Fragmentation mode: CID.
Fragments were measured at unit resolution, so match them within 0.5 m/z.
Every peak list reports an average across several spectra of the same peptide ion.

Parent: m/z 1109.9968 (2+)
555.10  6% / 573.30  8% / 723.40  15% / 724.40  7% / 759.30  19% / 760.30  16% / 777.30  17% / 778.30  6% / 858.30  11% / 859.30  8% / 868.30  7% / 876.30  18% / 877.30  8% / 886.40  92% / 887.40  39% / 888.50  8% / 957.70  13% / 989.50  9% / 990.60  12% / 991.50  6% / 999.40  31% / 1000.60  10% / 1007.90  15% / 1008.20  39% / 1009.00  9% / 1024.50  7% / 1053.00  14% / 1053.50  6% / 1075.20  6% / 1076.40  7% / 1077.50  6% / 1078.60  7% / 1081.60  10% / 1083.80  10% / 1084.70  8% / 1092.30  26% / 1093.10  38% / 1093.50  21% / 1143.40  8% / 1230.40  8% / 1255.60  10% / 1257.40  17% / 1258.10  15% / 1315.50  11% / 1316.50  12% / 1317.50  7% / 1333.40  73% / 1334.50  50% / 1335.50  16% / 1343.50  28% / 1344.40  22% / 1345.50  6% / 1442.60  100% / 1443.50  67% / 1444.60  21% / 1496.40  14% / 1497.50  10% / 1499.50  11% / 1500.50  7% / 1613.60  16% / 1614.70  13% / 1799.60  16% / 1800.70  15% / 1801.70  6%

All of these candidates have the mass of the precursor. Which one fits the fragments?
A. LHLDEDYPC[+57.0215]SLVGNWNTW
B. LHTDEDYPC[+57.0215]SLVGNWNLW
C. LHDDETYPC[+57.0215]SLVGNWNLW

LHLDEDYPC[+57.0215]SLVGNWNTW (A). The matched b and y ions number 18 for A, 4 for B and 4 for C.

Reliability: near certain
Identified fragments:
* 723.40 = b6
* 724.40 = b6 13C
* 759.30 = y6-18
* 777.30 = y6
* 778.30 = y6 13C
* 858.30 = a7 or y7-18
* 868.30 = b7-18
* 876.30 = y7
* 877.30 = y7 13C
* 886.40 = b7
* 887.40 = b7 13C
* 989.50 = y8
* 1008.20 = b17^2
* 1053.50 = y17^2
* 1076.40 = y9
* 1077.50 = y9 13C
* 1143.40 = b9
* 1230.40 = b10
* 1315.50 = y11-18 or a11
* 1316.50 = y11-17
* 1317.50 = y11-17 13C
* 1333.40 = y11
* 1334.50 = y11 13C
* 1343.50 = b11
* 1344.40 = b11 13C
* 1442.60 = b12
* 1443.50 = b12 13C
* 1496.40 = y12
* 1497.50 = y12 13C
* 1499.50 = b13
* 1500.50 = b13 13C
* 1613.60 = b14
* 1614.70 = b14 13C
* 1799.60 = b15
* 1800.70 = b15 13C